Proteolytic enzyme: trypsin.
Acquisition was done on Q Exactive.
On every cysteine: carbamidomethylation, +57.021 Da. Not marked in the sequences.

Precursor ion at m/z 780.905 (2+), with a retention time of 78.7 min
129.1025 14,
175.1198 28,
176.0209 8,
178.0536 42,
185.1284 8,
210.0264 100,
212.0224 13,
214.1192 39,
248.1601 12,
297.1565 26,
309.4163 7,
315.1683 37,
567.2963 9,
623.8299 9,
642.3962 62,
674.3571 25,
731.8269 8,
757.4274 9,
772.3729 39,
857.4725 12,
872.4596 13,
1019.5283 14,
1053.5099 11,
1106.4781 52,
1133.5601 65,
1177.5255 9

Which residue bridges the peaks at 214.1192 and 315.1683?
Taking the difference yields 101.0491, in agreement with threonine (T), residue mass 101.0477.

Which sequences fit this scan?
1. VNTINFDDPEKIR, 0.99

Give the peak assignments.
y1 at 175.1198, b2 at 214.1192, b3-H2O at 297.1565, b3 at 315.1683, y9^2+ at 567.2963, y10^2+ at 623.8299, y5 at 642.3962, y11^2+ at 674.3571, y6 at 757.4274, y7 at 872.4596, y8 at 1019.5283, y9 at 1133.5601

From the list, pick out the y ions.
y1, y5, y6, y7, y8, y9, y10 and y11.

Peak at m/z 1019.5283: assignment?
m/z 1019.5283: y8, the last 8 residues (FDDPEKIR), charge 1+.